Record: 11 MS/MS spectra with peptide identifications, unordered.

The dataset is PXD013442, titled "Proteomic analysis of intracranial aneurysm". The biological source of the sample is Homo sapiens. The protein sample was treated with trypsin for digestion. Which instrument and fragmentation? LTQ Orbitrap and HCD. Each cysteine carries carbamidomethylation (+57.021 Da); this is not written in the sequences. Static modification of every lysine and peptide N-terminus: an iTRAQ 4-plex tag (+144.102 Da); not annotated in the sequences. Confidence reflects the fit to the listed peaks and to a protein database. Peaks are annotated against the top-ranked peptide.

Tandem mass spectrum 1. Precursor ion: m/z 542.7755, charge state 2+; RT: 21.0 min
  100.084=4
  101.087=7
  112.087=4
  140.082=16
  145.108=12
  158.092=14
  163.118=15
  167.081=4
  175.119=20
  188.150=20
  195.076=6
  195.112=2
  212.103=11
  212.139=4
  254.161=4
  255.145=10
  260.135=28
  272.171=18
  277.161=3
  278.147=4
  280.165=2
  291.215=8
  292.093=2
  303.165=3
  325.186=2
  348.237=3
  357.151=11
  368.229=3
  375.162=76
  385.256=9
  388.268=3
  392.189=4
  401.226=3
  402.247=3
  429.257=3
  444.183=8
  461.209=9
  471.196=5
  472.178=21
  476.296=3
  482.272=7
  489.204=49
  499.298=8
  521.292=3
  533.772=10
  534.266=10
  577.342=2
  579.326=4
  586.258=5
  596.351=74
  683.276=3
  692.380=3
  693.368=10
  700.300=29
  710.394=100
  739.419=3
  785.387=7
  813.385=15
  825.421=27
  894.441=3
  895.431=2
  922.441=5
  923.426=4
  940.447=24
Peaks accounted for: {"R-NH3 immonium": 112.087, "whole tag": 145.108, "y(1)-NH3": 158.092, "y(1)": 175.119, "int. NP": 212.103, "y(2)-H2O": 254.161, "y(2)-NH3": 255.145, "b(1)": 260.135, "y(2)": 272.171, "int. PNL": 325.186, "b(2)-H2O": 357.151, "y(3)-NH3": 368.229, "b(2)": 375.162, "y(3)": 385.256, "a(3)": 461.209, "b(3)-H2O": 471.196, "b(3)-NH3": 472.178, "y(4)-NH3": 482.272, "b(3)": 489.204, "y(4)": 499.298, "precursor-H2O²⁺": 533.772, "precursor-NH3²⁺": 534.266, "y(5)-NH3": 579.326, "b(4)": 586.258, "y(5)": 596.351, "b(5)-NH3": 683.276, "y(6)-NH3": 693.368, "b(5)": 700.300, "y(6)": 710.394, "a(6)": 785.387, "b(6)": 813.385, "y(7)": 825.421}
Leading candidate: DDNPNLPR (0.99)

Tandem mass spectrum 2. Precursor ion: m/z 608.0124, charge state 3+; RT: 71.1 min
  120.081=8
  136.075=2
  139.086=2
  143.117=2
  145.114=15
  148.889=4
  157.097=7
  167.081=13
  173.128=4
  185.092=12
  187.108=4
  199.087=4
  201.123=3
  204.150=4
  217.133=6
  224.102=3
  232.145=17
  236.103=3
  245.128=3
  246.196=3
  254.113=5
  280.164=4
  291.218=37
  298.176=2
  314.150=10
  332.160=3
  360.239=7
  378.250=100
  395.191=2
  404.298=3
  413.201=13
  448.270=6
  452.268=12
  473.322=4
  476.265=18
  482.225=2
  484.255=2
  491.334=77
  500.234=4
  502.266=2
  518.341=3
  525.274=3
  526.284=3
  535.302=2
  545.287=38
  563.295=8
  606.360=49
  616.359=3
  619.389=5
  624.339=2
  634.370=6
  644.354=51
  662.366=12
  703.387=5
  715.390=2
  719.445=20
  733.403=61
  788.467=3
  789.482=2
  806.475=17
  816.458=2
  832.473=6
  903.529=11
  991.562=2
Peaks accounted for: {"F immonium": 120.081, "int. SP-CO": 157.097, "int. SP-H2O": 167.081, "int. SL-CO": 173.128, "int. SP": 185.092, "int. SV": 187.108, "int. SL": 201.123, "a(1)": 204.150, "int. PF-CO": 217.133, "b(1)": 232.145, "int. PF": 245.128, "int. PSL-H2O": 280.164, "y(1)": 291.218, "int. PSL": 298.176, "int. PFS-H2O": 314.150, "int. PFS": 332.160, "y(2)-H2O": 360.239, "y(2)": 378.250, "a(3)": 448.270, "y(7)²⁺": 452.268, "y(3)-H2O": 473.322, "b(3)": 476.265, "y(3)": 491.334, "int. PFSVA": 502.266, "a(4)": 535.302, "b(4)-H2O": 545.287, "b(4)": 563.295, "y(4)": 606.360, "a(5)": 634.370, "b(5)-H2O": 644.354, "b(5)": 662.366, "b(6)-H2O": 715.390, "y(5)": 719.445, "b(6)": 733.403, "y(6)-H2O": 788.467, "y(6)": 806.475, "b(7)": 832.473, "y(7)": 903.529}
Leading candidate: SPFSVAVSPSLDLSK (0.99)

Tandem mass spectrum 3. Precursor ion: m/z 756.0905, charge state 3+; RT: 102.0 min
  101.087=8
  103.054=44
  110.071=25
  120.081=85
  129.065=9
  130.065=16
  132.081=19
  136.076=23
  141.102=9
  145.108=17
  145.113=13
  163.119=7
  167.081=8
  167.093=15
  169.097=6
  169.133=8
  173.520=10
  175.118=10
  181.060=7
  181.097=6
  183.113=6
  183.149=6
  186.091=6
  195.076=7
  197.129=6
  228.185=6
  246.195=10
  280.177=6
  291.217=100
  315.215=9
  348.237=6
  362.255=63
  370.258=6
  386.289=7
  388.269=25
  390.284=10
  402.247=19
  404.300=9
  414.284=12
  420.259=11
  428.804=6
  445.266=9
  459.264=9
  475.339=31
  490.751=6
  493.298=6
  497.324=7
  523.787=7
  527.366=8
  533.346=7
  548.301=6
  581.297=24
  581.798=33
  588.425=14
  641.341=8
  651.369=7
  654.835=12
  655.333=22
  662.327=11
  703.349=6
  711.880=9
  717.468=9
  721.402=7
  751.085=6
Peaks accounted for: {"F immonium": 120.081, "y(1)": 291.217, "y(2)": 362.255, "b(6)²⁺": 459.264, "y(3)": 475.339, "b(7)²⁺": 523.787, "b(8)²⁺": 581.297, "b(8)²⁺ iso1": 581.798, "y(4)": 588.425, "b(9)²⁺": 654.835, "y(5)": 717.468, "b(4)": 721.402}
Leading candidate: SCGKPVEDFIQELLAK (0.99)

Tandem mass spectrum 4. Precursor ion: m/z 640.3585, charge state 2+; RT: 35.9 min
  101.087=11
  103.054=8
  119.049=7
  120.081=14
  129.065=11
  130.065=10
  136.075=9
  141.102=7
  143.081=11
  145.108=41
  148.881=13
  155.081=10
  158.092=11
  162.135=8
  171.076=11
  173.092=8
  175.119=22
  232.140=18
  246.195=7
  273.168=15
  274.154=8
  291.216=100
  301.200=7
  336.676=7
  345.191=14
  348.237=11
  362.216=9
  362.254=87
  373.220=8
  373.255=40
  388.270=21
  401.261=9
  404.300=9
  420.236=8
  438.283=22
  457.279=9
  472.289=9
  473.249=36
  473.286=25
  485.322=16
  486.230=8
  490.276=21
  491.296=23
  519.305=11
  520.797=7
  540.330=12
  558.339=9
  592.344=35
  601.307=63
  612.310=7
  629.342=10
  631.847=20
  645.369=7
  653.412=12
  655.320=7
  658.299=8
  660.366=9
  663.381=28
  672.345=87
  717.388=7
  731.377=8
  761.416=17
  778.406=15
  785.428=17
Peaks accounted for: {"F immonium": 120.081, "whole tag": 145.108, "y(1)-NH3": 158.092, "y(1)": 175.119, "b(1)": 273.168, "y(3)": 373.255, "b(2)": 420.236, "b(3)": 519.305, "precursor-NH3²⁺": 631.847, "y(6)": 660.366, "y(7)": 761.416}
Leading candidate: QFVTATDVVR (0.90)

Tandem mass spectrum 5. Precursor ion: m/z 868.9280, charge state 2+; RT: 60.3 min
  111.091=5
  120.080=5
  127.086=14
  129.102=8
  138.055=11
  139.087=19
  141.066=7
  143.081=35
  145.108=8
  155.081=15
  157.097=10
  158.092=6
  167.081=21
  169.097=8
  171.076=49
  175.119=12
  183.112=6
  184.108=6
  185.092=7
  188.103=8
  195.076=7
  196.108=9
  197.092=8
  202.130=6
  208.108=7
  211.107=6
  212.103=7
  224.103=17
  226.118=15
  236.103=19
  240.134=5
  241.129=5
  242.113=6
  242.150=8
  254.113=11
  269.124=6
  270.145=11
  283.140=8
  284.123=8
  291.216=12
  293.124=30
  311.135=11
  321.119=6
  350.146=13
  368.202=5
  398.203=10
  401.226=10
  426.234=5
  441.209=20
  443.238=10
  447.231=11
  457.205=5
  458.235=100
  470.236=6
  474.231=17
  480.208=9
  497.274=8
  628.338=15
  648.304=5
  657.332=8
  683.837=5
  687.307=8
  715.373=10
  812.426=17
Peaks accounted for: {"whole tag": 145.108, "y(1)-NH3": 158.092, "y(1)": 175.119, "b(3)": 443.238, "b(5)": 687.307}
Leading candidate: SNPEDQILYQTER (0.90)

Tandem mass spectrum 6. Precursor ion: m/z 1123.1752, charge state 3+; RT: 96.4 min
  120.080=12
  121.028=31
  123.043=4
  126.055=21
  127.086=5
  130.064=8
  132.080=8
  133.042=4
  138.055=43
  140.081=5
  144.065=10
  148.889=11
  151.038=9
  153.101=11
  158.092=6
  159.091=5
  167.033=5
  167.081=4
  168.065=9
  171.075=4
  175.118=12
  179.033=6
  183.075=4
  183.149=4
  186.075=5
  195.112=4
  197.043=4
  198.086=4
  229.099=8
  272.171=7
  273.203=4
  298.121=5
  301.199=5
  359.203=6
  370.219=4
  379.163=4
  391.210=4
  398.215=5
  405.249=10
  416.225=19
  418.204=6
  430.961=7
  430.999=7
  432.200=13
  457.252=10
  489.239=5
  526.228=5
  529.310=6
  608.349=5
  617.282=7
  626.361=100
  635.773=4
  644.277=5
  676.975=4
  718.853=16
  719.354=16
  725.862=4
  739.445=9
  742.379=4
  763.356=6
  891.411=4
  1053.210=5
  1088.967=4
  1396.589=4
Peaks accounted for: {"C(cam) immonium": 133.042, "y(1)-NH3": 158.092, "W immonium": 159.091, "y(1)": 175.118, "y(2)": 272.171, "a(2)": 273.203, "b(2)": 301.199, "y(3)": 359.203, "b(3)-H2O": 370.219, "y(4)-H2O": 398.215, "y(4)": 416.225, "b(4)-H2O": 457.252, "y(5)": 529.310, "y(6)-H2O": 608.349, "b(5)-H2O": 617.282, "y(6)": 626.361, "y(7)": 739.445, "b(6)": 763.356, "b(7)": 891.411}
Leading candidate: GVSSCQQCLAVSPMCAWCSDEALPLGSPR (0.90)

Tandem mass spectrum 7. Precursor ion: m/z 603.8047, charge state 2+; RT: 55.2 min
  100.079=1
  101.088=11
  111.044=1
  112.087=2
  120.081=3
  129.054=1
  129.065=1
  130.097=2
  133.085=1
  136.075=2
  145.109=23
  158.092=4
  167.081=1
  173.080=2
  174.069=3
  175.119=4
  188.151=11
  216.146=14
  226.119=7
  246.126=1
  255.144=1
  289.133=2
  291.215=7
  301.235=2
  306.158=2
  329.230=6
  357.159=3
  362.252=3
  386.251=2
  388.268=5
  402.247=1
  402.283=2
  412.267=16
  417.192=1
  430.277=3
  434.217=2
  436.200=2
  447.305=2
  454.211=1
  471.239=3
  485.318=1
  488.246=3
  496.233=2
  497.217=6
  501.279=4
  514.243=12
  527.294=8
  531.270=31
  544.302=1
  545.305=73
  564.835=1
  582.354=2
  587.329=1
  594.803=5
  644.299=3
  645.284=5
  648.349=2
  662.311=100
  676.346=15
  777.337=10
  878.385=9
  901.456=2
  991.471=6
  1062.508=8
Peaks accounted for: {"R-NH3 immonium": 112.087, "whole tag": 145.109, "y(1)-NH3": 158.092, "y(1)": 175.119, "a(1)": 188.151, "b(1)": 216.146, "int. PQ": 226.119, "y(2)-NH3": 289.133, "a(2)": 301.235, "y(2)": 306.158, "b(2)": 329.230, "int. MPQ": 357.159, "a(3)": 402.283, "b(3)-H2O": 412.267, "y(3)-NH3": 417.192, "b(3)": 430.277, "y(3)": 434.217, "y(4)-NH3": 514.243, "b(4)-H2O": 527.294, "y(4)": 531.270, "b(4)": 545.305, "precursor-H2O²⁺": 594.803, "y(5)-NH3": 645.284, "a(5)": 648.349, "y(5)": 662.311, "b(5)": 676.346, "y(6)": 777.337, "y(7)": 878.385, "b(7)": 901.456, "y(8)": 991.471}
Leading candidate: ALTDMPQMR (0.99)

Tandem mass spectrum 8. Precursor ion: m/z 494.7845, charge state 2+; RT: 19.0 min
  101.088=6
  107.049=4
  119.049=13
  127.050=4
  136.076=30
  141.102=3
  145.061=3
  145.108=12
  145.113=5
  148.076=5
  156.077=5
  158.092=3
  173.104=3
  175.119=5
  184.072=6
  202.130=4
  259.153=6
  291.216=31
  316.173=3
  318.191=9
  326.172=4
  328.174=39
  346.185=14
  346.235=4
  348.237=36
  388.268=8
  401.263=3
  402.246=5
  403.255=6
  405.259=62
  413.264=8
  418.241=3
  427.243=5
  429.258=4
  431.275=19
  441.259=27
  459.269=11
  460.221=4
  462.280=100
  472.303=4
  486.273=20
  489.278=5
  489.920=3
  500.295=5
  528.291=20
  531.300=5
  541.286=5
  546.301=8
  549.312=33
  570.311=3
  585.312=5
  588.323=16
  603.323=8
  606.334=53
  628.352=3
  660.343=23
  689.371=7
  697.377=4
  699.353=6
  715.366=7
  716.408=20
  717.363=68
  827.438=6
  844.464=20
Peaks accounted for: {"whole tag": 145.108, "y(1)-NH3": 158.092, "y(1)": 175.119, "y(4)": 418.241, "a(4)": 472.303, "precursor-NH3²⁺": 486.273, "y(5)": 489.278, "b(4)": 500.295, "b(6)": 628.352, "b(7)-H2O": 697.377, "y(8)": 716.408}
Leading candidate: QGGLAGSVR (0.85); or anything else (0.15)

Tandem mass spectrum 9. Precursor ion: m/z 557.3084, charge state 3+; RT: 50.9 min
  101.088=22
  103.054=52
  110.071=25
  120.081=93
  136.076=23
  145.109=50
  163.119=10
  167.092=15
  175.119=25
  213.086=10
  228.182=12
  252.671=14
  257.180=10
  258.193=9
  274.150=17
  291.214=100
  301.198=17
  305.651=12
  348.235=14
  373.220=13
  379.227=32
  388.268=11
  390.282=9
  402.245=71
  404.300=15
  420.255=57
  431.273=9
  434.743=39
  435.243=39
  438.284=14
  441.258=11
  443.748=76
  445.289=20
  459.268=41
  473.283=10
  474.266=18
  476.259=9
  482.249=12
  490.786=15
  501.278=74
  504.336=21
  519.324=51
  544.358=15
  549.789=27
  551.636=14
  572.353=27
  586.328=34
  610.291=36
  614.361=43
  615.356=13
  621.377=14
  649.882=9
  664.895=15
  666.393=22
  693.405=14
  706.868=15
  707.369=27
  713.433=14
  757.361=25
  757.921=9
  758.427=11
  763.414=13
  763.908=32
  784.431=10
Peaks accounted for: {"F immonium": 120.081, "Y immonium": 136.076, "whole tag": 145.109, "y(1)": 175.119, "b(1)": 258.193, "y(4)²⁺": 379.227, "a(3)": 431.273, "y(5)-H2O²⁺": 434.743, "y(5)-H2O²⁺ iso1": 435.243, "b(3)-H2O": 441.258, "y(5)²⁺": 443.748, "b(3)": 459.268, "a(4)": 544.358, "y(7)²⁺": 549.789, "precursor-NH3³⁺": 551.636, "b(4)": 572.353, "y(10)²⁺": 706.868, "b(6)": 784.431}
Leading candidate: ISNIPDEYFKR (0.99)

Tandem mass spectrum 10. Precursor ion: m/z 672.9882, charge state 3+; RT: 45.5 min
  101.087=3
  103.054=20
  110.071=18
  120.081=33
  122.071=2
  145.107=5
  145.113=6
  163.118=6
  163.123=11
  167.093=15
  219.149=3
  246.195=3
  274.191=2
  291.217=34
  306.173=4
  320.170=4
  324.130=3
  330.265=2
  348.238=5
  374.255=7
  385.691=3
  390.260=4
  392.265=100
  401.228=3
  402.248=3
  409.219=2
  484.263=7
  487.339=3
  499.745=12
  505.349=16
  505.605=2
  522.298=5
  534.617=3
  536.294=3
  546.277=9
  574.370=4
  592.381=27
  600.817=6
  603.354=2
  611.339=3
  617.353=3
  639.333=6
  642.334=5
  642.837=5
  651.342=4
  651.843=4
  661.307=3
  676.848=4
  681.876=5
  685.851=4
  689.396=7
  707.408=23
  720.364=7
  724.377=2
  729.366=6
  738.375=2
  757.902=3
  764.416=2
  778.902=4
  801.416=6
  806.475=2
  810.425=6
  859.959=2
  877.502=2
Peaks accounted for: {"H immonium": 110.071, "F immonium": 120.081, "b(4)²⁺": 320.170, "b(5)²⁺": 385.691, "b(2)": 401.228, "y(3)": 409.219, "b(3)-H2O": 484.263, "b(7)²⁺": 499.745, "y(4)": 546.277, "a(4)": 611.339, "b(4)": 639.333, "y(5)": 661.307}
Leading candidate: QQTHMLDVMQDHFSR (0.99)

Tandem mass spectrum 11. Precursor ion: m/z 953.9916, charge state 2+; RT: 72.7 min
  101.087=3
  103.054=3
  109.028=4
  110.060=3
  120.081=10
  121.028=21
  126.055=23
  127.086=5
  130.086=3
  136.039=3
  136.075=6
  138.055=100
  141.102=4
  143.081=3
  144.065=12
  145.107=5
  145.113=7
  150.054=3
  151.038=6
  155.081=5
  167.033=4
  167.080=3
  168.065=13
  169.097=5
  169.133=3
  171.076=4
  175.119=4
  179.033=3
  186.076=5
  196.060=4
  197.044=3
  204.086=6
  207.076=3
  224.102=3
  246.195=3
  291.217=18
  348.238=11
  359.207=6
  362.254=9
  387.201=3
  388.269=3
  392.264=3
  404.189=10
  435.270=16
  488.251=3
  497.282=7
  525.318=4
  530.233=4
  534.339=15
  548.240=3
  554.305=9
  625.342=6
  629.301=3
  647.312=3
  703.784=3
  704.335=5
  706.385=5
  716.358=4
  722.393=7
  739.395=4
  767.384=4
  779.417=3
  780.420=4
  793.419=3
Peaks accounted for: {"F immonium": 120.081, "Y immonium": 136.075, "y(1)": 291.217, "y(2)": 348.238, "y(3)": 435.270, "y(4)": 534.339, "y(6)": 706.385, "y(13)²⁺": 716.358, "a(6)": 739.395, "b(6)": 767.384, "y(7)": 793.419}
Leading candidate: YAPSGFYIASGDVSGK (0.99)